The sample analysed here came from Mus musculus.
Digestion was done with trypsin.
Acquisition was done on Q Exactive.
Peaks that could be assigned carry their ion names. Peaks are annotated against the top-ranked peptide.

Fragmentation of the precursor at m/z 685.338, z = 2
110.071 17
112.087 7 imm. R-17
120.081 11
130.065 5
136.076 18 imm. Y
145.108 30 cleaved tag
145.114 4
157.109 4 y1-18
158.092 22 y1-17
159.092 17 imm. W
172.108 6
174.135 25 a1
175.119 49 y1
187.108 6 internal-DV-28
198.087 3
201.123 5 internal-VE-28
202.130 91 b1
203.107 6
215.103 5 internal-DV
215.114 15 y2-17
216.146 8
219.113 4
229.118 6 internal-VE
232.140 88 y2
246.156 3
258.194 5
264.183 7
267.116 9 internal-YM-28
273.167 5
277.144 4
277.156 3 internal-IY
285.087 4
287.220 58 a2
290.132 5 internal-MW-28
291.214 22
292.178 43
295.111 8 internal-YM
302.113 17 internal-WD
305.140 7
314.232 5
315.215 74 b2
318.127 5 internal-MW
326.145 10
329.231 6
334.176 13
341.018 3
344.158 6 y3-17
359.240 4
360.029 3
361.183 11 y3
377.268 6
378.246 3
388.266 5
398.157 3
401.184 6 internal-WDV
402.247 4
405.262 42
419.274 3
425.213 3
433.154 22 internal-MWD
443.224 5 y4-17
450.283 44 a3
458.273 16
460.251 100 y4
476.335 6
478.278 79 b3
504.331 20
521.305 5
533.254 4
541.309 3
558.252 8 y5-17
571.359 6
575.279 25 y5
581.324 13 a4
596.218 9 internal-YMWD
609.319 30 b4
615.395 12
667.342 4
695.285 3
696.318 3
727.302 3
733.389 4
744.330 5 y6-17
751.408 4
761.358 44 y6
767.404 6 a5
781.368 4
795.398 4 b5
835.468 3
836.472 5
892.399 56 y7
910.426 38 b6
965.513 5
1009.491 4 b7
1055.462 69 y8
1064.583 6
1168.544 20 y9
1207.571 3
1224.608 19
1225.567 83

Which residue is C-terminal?
Arginine, R.

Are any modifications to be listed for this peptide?
Yes. What should be reported: an iTRAQ 4-plex tag on the N-terminus.

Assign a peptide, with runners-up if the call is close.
{"(itraq4)-GIYMWDVEGR": 0.99}

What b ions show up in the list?
b1, b2, b3, b4, b5, b6 and b7.